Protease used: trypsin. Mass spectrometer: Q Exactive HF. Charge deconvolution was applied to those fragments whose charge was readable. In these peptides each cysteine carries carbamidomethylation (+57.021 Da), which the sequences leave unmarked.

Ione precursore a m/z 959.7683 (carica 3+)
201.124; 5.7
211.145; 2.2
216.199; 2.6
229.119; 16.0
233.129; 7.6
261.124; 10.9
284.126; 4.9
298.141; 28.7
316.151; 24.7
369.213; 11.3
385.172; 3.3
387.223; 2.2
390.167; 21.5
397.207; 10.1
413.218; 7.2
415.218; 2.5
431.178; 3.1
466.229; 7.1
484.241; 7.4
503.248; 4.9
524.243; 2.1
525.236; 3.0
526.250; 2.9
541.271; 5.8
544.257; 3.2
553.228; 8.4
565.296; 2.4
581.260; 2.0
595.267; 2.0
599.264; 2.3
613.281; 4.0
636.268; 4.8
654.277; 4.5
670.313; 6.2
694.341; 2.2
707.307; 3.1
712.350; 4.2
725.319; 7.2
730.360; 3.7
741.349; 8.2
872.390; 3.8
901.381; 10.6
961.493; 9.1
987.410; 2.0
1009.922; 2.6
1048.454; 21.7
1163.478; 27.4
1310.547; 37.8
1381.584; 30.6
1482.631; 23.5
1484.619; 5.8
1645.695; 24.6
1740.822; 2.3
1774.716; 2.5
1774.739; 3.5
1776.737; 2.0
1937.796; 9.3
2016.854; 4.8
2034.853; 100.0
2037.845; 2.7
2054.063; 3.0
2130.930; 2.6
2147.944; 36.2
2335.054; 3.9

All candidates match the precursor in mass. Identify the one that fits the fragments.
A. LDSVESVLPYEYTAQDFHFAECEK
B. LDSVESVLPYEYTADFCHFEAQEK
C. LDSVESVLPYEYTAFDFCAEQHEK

The peptide is LDSVESVLPYEYTAFDFCAEQHEK (C). In terms of matched b and y ions, the counts are 14 for A, 14 for B and 20 for C.

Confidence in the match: very strong
Interpreted peaks:
- y16, 2034.853
- y10, 1310.547
- y17, 2147.944
- y11, 1381.584
- b3-H2O, 298.141
- y9, 1163.478
- b3, 316.151
- y13, 1645.695
- y12, 1482.631
- y8, 1048.454
- internal PYE, 390.167
- b2, 229.119
- internal PY, 261.124
- y7, 901.381
- b4-H2O, 397.207
- y15, 1937.796
- internal PYEY, 553.228
- y6, 741.349
- internal PY-CO, 233.129
- y3, 413.218
- y5, 670.313
- y4, 541.271
- a2, 201.124
- internal LPYE, 503.248
- y16-H2O, 2016.854
- internal PYEYT, 654.277
- b7-H2O, 712.350
- b6-H2O, 613.281
- b7, 730.360
- y14, 1774.739
- b5, 544.257
- internal DSVE, 431.178
- b5-H2O, 526.250
- y17-NH3, 2130.930
- b4, 415.218
- a4, 387.223
- internal LP, 211.145
- y4-NH3, 524.243